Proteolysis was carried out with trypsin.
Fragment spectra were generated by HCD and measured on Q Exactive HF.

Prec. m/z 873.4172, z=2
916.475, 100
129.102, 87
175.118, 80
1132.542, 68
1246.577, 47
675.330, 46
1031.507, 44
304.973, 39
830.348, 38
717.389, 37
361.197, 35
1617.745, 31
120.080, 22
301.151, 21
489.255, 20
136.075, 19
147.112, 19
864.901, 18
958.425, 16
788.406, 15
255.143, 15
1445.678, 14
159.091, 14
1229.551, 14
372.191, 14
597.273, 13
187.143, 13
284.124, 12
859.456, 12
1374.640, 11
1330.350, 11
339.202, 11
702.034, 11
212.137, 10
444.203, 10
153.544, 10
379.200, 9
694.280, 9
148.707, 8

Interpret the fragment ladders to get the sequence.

Precursor record: m/z 873.4172 | charge 2+ | neutral mass 1744.820 Da.

y series, reading in from the C-terminus, initial value water plus a proton (19.018):
y1 175.118: +156.100 = R
y2 361.197: +186.079 = W
y3 489.255: +128.058 = Q
y4 675.330: +186.075 = W
y5 788.406: +113.076 = L/I
y6 859.456: +71.050 = A
y7 916.475: +57.019 = G
y8 1031.507: +115.032 = D
y9 1132.542: +101.035 = T
y10 1246.577: +114.035 = N
y11 1374.640: +128.063 = Q
y12 1445.678: +71.038 = A
y14 1617.745: +172.067 = a gap, perhaps A + T, or D + G
Gap between the last y ion and the whole peptide (MH+): 128.08 = K

b series, N-terminal residue first, counted from a proton (1.007):
b ion 301.151: +300.144 = unidentified residues
b ion 372.191: +71.040 = A
b ion 830.348: +458.157 = unidentified residues
b ion 958.425: +128.077 = a gap, perhaps K, or Q, or A + G

That gives K{172.067}AQNTDGALWQWR; these steps do not settle the rest. L = Leu or Ile.

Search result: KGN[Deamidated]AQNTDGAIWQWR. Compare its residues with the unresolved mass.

The gap of 172.067 is GN[Deamidated], calculated 172.048.
Whole peptide: calculated 1744.828 Da, measured 1744.820.

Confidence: fairly high, 95%
Fragment assignments:
175.118  y1+
361.197  y2+
489.255  y3+
675.330  y4+
788.406  y5+
859.456  y6+
916.475  y7+
1031.507  y8+
1132.542  y9+
1246.577  y10+
1374.640  y11+
1445.678  y12+
1617.745  y14+
301.151  b3+
372.191  b4+
830.348  b8+
444.203  b9++
958.425  b10+
1229.551  y10-NH3+
284.124  b3-NH3+
597.273  b6-NH3+
864.901  precursor-NH3++
159.091  immonium W